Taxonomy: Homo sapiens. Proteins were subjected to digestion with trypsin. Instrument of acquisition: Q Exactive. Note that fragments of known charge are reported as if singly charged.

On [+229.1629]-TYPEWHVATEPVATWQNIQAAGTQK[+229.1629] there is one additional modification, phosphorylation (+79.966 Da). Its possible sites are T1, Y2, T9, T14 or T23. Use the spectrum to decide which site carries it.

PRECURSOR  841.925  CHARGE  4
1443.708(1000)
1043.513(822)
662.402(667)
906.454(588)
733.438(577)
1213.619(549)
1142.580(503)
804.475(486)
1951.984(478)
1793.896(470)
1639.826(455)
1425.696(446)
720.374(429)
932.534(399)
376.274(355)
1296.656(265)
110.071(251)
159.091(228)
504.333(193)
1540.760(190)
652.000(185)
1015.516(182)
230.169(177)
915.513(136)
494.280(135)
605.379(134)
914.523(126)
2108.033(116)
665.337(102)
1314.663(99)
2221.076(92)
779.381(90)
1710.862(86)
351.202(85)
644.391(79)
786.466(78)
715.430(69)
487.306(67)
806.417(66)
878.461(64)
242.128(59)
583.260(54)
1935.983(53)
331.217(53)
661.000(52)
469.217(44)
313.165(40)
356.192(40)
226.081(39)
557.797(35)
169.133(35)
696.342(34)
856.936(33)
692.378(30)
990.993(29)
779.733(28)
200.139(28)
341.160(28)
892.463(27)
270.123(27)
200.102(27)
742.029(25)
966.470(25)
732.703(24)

Modification at T14 explains b10 at 1443.708, b11 at 1540.760 and b12 at 1639.826; modification at T9 does not. For y4 at 662.402, y5 at 733.438 and y6 at 804.475, T14 gives a match and placement on T23 gives none. The site that agrees with b5 at 906.454, b6 at 1043.513 and b10 at 1443.708 is T14 and not Y2. Answer: T14 ([+229.1629]-TYPEWHVATEPVAT[+79.9663]WQNIQAAGTQK[+229.1629]).

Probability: 0.99
Peaks accounted for:
* 110.071 = immonium H
* 159.091 = immonium W
* 200.102 = int QA
* 230.169 = cleaved tag
* 331.217 = b1
* 356.192 = int QNI
* 376.274 = y1
* 487.306 = y2-NH3
* 494.280 = b2
* 504.333 = y2
* 605.379 = y3
* 644.391 = y4-H2O
* 662.402 = y4
* 692.378 = a4
* 715.430 = y5-H2O
* 720.374 = b4
* 733.438 = y5
* 786.466 = y6-H2O
* 804.475 = y6
* 878.461 = a5
* 906.454 = b5
* 914.523 = y7-H2O
* 915.513 = y7-NH3
* 932.534 = y7
* 1015.516 = a6
* 1043.513 = b6
* 1142.580 = b7
* 1213.619 = b8
* 1296.656 = b9-H2O
* 1314.663 = b9
* 1425.696 = b10-H2O
* 1443.708 = b10
* 1540.760 = b11
* 1639.826 = b12
* 1710.862 = b13
* 1793.896 = b14-H3PO4
* 2108.033 = b16-H3PO4